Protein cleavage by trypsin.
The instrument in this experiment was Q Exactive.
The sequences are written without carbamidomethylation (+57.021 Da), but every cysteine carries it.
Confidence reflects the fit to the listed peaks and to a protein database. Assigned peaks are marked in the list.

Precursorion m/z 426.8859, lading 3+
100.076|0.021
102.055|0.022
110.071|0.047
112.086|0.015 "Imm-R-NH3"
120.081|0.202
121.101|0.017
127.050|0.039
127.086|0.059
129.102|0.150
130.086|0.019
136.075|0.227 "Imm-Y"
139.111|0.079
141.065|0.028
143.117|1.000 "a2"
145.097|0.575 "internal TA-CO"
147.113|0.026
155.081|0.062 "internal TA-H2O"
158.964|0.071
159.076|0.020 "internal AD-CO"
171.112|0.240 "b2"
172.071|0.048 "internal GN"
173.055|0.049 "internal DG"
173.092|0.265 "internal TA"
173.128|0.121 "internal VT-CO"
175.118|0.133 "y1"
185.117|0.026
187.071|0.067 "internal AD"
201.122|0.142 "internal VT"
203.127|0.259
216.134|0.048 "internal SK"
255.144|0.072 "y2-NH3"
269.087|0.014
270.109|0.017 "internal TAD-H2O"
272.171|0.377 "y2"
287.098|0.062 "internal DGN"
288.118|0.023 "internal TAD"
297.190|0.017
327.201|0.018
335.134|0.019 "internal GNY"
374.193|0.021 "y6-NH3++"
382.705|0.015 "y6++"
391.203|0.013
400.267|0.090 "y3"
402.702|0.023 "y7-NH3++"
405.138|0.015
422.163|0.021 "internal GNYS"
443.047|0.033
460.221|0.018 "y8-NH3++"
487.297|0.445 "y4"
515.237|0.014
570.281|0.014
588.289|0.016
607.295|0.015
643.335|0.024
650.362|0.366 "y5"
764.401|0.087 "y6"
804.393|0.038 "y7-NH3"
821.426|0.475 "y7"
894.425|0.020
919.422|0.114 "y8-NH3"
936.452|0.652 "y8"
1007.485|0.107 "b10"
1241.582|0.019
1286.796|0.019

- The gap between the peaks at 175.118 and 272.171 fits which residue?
  They sit 97.053 apart, and that matches proline (P) (residue mass 97.053).

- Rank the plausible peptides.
  AVTADGNYSKPR
Reliability: 99%

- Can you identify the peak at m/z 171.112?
  The ion b2 accounts for m/z 171.112: the first 2 residues (AV), charge 1+.

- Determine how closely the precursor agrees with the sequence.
  m/z calculated: 426.8861. Resulting error: -0.4 ppm.

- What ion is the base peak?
  The m/z 143.117 peak is a2, meaning the first 2 residues (AV), charge 1+, minus CO.

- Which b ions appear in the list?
  b2 and b10.